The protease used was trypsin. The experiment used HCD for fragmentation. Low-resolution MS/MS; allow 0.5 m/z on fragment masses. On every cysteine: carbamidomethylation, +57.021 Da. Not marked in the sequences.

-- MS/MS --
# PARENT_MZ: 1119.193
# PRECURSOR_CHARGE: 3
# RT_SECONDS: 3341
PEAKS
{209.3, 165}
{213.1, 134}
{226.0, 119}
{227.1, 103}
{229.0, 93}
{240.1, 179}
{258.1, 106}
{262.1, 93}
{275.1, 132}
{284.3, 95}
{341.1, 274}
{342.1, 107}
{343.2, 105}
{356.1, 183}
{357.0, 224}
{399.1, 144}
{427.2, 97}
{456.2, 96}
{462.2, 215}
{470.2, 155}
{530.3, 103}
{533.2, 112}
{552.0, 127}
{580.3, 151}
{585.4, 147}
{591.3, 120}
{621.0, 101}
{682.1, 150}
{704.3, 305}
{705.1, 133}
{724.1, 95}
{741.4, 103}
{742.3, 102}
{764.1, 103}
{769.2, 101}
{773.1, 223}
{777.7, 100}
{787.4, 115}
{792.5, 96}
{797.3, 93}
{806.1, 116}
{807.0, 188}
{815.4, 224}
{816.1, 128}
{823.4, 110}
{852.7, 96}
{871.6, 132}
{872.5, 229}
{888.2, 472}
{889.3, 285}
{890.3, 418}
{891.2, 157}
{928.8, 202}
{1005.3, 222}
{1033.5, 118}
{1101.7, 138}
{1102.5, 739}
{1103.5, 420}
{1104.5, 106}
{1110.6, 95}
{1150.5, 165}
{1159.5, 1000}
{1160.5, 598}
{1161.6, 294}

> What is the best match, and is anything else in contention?
AHFCWADPQDENTGIIVELGPDGELESLSR
Conf.: 0.99

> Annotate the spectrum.
262.1	y2+
356.1	b3+
462.2	y4+
580.3	y11++
591.3	y5+
704.3	y6+
705.1	y6+ 13C
773.1	b6+
815.4	b14++ or y7-H2O+
888.2	b7+
889.3	b7+ 13C
890.3	y8+
891.2	y8+ 13C
1005.3	y9+
1102.5	y10+
1103.5	y10+ 13C
1159.5	y11+
1160.5	y11+ 13C

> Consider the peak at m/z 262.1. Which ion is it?
The signal at m/z 262.1 is annotated y2+: the last 2 residues (SR), charge 1+.

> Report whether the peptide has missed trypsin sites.
None.

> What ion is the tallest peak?
m/z 1159.5 is assigned as y11+, that is, the last 11 residues (GPDGELESLSR), charge 1+.

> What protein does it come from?
Uncharacterized protein YcdB (ycdB, O34621), residues 40 to 69.